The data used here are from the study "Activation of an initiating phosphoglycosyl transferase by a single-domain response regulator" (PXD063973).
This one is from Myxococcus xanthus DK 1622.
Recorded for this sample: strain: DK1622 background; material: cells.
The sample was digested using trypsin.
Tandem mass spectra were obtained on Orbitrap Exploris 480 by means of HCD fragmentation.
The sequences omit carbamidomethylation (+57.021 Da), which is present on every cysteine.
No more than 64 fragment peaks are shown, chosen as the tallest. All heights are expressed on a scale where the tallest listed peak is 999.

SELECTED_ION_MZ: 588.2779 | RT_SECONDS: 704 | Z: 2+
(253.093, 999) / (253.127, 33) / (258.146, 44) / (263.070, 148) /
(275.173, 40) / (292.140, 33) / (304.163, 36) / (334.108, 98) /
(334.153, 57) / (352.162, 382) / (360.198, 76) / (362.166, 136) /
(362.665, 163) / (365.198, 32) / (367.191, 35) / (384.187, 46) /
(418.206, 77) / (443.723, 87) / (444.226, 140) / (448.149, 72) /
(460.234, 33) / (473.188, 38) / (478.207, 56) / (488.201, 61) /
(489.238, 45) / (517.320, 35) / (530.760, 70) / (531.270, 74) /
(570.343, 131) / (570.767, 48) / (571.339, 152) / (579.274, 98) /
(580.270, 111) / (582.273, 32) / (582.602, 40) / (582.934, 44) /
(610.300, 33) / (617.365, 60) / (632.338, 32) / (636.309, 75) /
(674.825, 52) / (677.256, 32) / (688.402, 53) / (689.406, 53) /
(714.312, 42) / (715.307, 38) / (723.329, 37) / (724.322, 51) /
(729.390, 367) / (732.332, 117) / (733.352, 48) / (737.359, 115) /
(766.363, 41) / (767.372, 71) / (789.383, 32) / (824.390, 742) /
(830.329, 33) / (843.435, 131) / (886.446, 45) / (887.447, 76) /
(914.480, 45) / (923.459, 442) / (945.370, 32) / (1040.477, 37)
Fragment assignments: 253.09 b2; 824.39 y8; 923.46 y9; 352.16 b3; 737.36 y7; 579.27 precursor-H2O 2+; 360.20 y4; 636.31 y6; 530.76 y10 2+; 334.15 b3-H2O; 489.24 y5
Candidate sequences:
  DHVSTFEAGGR, 0.99
Molecular formula: C49H74N16O18
Calculated monoisotopic mass: 1174.5367 Da
Intensity explained: 46%
Cleavages seen: 7 of 10
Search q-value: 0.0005
Order not fixed by the main ion series: A8-R11